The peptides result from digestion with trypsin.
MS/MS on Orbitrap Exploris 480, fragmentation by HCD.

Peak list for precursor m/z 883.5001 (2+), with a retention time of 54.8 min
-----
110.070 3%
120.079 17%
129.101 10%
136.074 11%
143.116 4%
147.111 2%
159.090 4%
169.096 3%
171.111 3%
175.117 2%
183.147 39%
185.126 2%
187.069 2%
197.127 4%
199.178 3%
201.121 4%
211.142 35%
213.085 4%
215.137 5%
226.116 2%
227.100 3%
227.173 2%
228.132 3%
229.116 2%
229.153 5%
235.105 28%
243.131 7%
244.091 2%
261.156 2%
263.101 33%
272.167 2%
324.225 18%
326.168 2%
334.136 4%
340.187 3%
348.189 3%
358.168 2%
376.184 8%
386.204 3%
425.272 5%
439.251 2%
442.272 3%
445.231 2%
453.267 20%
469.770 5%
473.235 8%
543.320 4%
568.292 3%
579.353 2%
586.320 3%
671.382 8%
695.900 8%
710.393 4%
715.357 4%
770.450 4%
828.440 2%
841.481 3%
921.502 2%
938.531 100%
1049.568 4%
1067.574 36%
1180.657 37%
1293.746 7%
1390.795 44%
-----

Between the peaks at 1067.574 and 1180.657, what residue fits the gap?
A gap of 113.083 fits leucine or isoleucine (L/I), residue mass 113.084.

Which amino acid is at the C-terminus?
Leucine or isoleucine, i.e. L/I.

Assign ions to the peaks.
y2 +PL	229.153
y4 +GR	442.272
y5 +T	543.320
y6 +Q	671.382
y7 +V	770.450
y8 +A	841.481
y9 +P	938.531
y9++	469.770
y10 +E	1067.574
y11 +L	1180.657
y12 +I	1293.746
y13 +P	1390.795
y13++	695.900
b2 +DF	263.101
b3 +L	376.184
b4 +P	473.235
b5 +I	586.320
b7 +LE	828.440
y2-H2O	211.142
y9-NH3	921.502
y10-H2O	1049.568
b3-H2O	358.168
a2	235.105
a3	348.189
internal-AV-CO	143.116
internal-PA	169.096
internal-AV	171.111
internal-IL-CO	199.178
internal-LE-CO	215.137
internal-EP	227.100
internal-IL	227.173
internal-VQ	228.132
internal-LE	243.131
internal-FL	261.156
internal-LPI	324.225
internal-PILE	453.267
immonium F	120.079

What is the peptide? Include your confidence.
DFLPILEPAVQTGRPL
How sure: 0.99

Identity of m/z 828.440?
It is b7 at m/z 828.440: the first 7 residues (DFLPILE), charge 1+.

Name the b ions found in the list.
b2, b3, b4, b5 and b7.